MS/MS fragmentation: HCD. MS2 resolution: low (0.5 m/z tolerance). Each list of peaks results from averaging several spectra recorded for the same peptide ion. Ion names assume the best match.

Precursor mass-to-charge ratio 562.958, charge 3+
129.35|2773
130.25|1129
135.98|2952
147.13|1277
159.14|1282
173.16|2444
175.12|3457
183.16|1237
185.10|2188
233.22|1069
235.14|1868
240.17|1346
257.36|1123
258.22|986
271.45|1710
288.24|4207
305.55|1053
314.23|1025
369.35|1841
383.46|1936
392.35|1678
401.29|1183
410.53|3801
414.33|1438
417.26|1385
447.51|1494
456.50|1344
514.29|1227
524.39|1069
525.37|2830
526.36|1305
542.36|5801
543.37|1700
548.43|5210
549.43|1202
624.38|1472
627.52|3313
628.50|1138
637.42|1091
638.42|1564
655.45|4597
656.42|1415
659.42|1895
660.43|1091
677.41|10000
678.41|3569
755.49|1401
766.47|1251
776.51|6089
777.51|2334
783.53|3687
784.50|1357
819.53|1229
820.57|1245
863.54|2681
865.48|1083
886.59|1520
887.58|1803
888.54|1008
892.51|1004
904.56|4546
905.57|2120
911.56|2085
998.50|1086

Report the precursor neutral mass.
(m/z − 1.00728) × 3 = 1685.852 Da.

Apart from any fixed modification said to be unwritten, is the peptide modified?
No reportable modification.

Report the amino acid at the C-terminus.
Arginine [R].

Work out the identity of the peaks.
175.12 y1+
288.24 y2+
383.46 b6-H2O++
392.35 b6++
414.33 b3+
417.26 y3+
447.51 b7-H2O++
456.50 b7++
524.39 b4-H2O+
525.37 b4-NH3+
526.36 b4-NH3+ 13C
542.36 b4+
543.37 b4+ 13C
548.43 y4+
549.43 y4+ 13C
637.42 y10++ or b5-H2O+
638.42 b5-NH3+
655.45 b5+
656.42 b5+ 13C
659.42 y5-H2O+
677.41 y5+
678.41 y5+ 13C
776.51 y6+
777.51 y6+ 13C
783.53 b6+
784.50 b6+ 13C
904.56 y7+
905.57 y7+ 13C
911.56 b7+

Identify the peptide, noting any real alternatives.
#1 QREQLQQVEMELR (prob. 99%)